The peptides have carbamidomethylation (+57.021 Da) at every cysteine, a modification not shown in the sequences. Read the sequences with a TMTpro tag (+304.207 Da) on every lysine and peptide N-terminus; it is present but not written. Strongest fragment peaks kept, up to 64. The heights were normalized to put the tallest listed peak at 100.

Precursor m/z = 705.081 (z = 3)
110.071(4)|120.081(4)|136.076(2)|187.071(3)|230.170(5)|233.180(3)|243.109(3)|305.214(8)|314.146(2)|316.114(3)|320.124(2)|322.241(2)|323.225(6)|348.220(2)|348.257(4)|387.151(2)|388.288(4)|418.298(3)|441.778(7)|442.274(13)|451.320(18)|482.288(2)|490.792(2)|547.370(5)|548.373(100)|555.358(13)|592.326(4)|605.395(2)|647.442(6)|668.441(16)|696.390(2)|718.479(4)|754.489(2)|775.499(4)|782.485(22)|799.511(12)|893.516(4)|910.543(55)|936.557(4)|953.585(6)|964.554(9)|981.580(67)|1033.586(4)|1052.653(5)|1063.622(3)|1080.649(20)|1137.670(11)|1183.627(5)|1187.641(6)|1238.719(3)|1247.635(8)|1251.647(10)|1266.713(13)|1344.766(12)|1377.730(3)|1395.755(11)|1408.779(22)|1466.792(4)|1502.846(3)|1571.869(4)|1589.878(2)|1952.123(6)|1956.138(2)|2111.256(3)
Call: HLLNQAVGEEAVPK
Estimated confidence: very strong, 99%
Matched intensity: 72%
Cleavages seen: 13 of 13
Source protein: Nuclear speckle splicing regulatory protein 1 (Nsrp1, Q4FZU3)
Identified fragments:
110.071 imm. H
187.071 internal GE
243.109 internal NQ
305.214 whole tag
314.146 internal NQA
316.114 internal GEE
387.151 internal GEEA
442.274 b1
451.320 y1
482.288 b6-H2O^2
548.373 y2
555.358 b2
647.442 y3
668.441 b3
718.479 y4
754.489 a4
782.485 b4
893.516 b5-NH3
910.543 b5
953.585 a6
964.554 b6-NH3
981.580 b6
1033.586 y7
1052.653 a7
1063.622 b7-NH3
1080.649 b7
1137.670 b8
1238.719 a9
1266.713 b9
1395.755 b10
1466.792 b11

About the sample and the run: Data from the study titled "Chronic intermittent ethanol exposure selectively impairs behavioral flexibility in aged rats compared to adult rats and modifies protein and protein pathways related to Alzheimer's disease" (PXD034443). Material from Rattus norvegicus was analysed. Experimental condition: material: hippocampus; time: aged (70 weeks old at start); tmt mix: ethanol gavage and water gavage rats; fraction: 4. Digestion protease: trypsin. Data were collected on Q Exactive HF.